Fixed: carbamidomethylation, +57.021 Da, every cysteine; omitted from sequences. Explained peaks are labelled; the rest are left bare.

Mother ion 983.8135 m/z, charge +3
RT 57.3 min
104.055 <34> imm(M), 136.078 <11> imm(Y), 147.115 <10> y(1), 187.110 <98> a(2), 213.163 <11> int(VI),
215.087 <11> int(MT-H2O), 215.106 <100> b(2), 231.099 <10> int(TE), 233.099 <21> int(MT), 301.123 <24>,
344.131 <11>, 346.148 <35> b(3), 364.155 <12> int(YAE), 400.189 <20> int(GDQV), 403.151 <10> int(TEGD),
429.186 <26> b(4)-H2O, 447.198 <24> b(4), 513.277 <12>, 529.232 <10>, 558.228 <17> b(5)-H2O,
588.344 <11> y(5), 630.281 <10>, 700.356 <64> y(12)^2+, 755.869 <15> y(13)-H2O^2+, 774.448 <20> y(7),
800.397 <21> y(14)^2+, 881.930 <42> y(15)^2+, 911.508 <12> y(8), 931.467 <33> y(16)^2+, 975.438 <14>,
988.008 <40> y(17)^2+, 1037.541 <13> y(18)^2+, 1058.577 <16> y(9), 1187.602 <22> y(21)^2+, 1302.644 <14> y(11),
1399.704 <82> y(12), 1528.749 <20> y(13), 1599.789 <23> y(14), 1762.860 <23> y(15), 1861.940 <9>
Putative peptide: DVMTEGDQVIVYAEPEDFHSVQEALK
Assignment confidence: almost certain
Modifications: none
Calculated mass: 2948.3750 Da
Mass error: +14.8 ppm
Backbone bonds with an ion: 17 of 25
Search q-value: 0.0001
Observed mass: 2948.419 Da
Order taken from the database: D1-V2, G6-Q8, E16-D17, S20-V21, Q22-L25

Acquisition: Conditions of this sample: material: bacterial cells; medium: meat simulation medium; time: exponential growth phase. The protein sample was treated with trypsin for digestion. Recorded with HCD fragmentation (instrument: Q Exactive HF-X).